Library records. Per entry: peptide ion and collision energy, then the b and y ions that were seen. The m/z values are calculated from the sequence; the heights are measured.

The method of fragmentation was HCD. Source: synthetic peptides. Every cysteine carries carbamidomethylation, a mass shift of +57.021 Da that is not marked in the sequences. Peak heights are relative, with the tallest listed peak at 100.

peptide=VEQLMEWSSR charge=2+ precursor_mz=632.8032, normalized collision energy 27
175.119 4 y1
229.118 41 b2
262.151 8 y2
349.183 26 y3
357.177 57 b3
398.176 4 y6^2
454.718 1 y7^2
470.261 14 b4
518.748 11 y8^2
535.262 49 y4
583.269 3 y9^2
601.301 4 b5
664.305 60 y5
730.344 3 b6
795.345 100 y6
908.429 68 y7
916.423 1 b7
1036.488 57 y8
1165.531 8 y9

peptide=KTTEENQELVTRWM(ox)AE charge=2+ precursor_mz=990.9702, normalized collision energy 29
230.150 21 b2
331.198 10 b3
366.133 21 y3
460.240 28 b4
552.212 22 y4
589.283 43 b5
703.326 32 b6
708.313 47 y5
715.368 26 b12^2
808.407 30 b13^2
809.361 100 y6
831.384 24 b7
881.925 61 b14^2
908.429 79 y7
917.444 56 b15^2
926.923 14 y15^2
960.427 52 b8
1021.514 57 y8
1073.511 26 b9
1150.556 52 y9
1172.579 32 b10
1273.627 10 b11
1278.615 20 y10
1392.658 31 y11
1429.728 9 b12
1521.700 12 y12

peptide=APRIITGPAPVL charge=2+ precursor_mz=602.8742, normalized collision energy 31
132.102 8 y1
231.170 5 y2
328.223 39 y3
403.748 11 b8^2
439.266 13 b9^2
487.793 15 b10^2
709.436 13 b7
806.488 5 b8
877.525 100 b9
1073.647 8 b11

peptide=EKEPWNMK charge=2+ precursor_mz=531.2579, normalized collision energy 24
147.113 6 y1
258.145 8 b2
278.153 6 y2
338.168 1 y5^2
387.187 28 b3
392.196 7 y3
402.689 1 y6^2
466.737 14 y7^2
484.240 1 b4
578.276 6 y4
670.320 1 b5
675.328 100 y5
784.362 1 b6
804.371 45 y6
915.403 2 b7
932.466 1 y7

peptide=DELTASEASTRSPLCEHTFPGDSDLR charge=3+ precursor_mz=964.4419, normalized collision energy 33
175.119 10 y1
245.077 58 b2
288.203 100 y2
358.161 18 b3
380.185 1 y7^2
459.209 12 b4
490.262 23 y4
530.246 3 b5
572.773 5 y10^2
617.278 2 b6
662.310 4 y6
717.309 3 y12^2
759.363 40 y7
822.378 3 y14^2
865.894 2 y15^2
874.394 2 b16^2
906.432 23 y8
942.923 8 b17^2
943.944 4 y16^2
993.447 8 b18^2
994.468 8 y17^2
1007.479 23 y9
1037.984 7 y18^2
1066.981 4 b19^2
1073.503 14 y19^2
1115.508 3 b20^2
1138.024 9 y20^2
1144.538 8 y10
1161.538 3 b11
1181.540 30 y21^2
1201.532 4 b22^2
1217.059 22 y22^2
1248.570 2 b12
1267.582 22 y23^2
1273.581 2 y11
1302.561 9 b24^2
1324.125 3 y24^2
1433.611 2 y12
1458.707 3 b14
1747.780 5 b16

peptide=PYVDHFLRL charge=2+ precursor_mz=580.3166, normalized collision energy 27
132.102 100 y1
261.123 38 b2
400.724 23 y6^2
450.259 35 y7^2
514.769 57 b8^2
531.790 34 y8^2
685.414 45 y5
800.441 70 y6
899.510 83 y7
1028.531 91 b8
1062.573 24 y8

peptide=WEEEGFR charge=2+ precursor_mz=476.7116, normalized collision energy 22
175.119 6 y1
316.129 41 b2
319.151 1 y5^2
322.187 4 y2
379.209 24 y3
445.172 5 b3
508.251 25 y4
574.214 2 b4
637.294 100 y5
766.337 41 y6
778.304 1 b6

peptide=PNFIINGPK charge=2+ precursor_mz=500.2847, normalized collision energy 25
147.113 75 y1
212.103 87 b2
244.166 13 y2
301.187 16 y3
359.171 33 b3
415.230 18 y4
472.255 21 b4
528.314 60 y5
585.340 8 b5
641.398 48 y6
788.466 100 y7
902.509 75 y8

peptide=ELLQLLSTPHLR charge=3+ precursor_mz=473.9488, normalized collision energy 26
175.119 8 y1
213.135 5 y3^2
243.134 31 b2
261.661 35 y4^2
288.203 5 y2
312.185 21 y5^2
355.701 39 y6^2
412.243 50 y7^2
425.262 9 y3
468.785 60 y8^2
484.277 5 b4
522.315 85 y4
532.814 24 y9^2
589.356 26 y10^2
597.361 5 b5
623.362 25 y5
623.364 25 b11^2
710.394 100 y6
797.477 1 b7
823.478 43 y7
936.562 25 y8

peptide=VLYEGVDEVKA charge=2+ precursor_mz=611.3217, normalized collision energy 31
213.160 56 b2
218.150 22 y2
317.218 10 y3
376.223 7 b3
446.261 7 y4
505.245 7 y9^2
561.288 14 y5
561.787 1 y10^2
562.287 5 b5
660.356 5 y6
661.356 2 b6
717.378 56 y7
776.383 1 b7
846.420 40 y8
905.425 2 b8
1009.484 100 y9
1122.568 14 y10

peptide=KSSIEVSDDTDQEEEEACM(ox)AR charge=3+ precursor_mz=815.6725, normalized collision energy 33
175.119 41 y1
246.156 34 y2
312.633 11 y5^2
393.191 32 y3
416.250 27 b4
545.293 45 b5
553.222 90 y4
589.265 8 b11^2
624.259 93 y5
644.361 100 b6
717.815 13 b13^2
731.393 23 b7
753.302 88 y6
846.420 19 b8
882.344 65 y7
961.447 43 b9
1011.387 70 y8
1062.495 29 b10
1140.430 29 y9
1177.522 60 b11
1305.580 11 b12
1434.623 14 b13

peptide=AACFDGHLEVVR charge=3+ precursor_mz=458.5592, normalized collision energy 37
143.081 28 b2
175.119 48 y1
274.187 14 y2
303.112 6 b3
373.256 33 y3
376.724 33 y6^2
405.235 23 y7^2
462.749 27 y8^2
502.298 71 y4
536.283 21 y9^2
615.382 100 y5
616.298 4 y10^2
651.817 1 y11^2
752.441 16 y6
809.463 42 y7
924.490 35 y8
1071.558 10 y9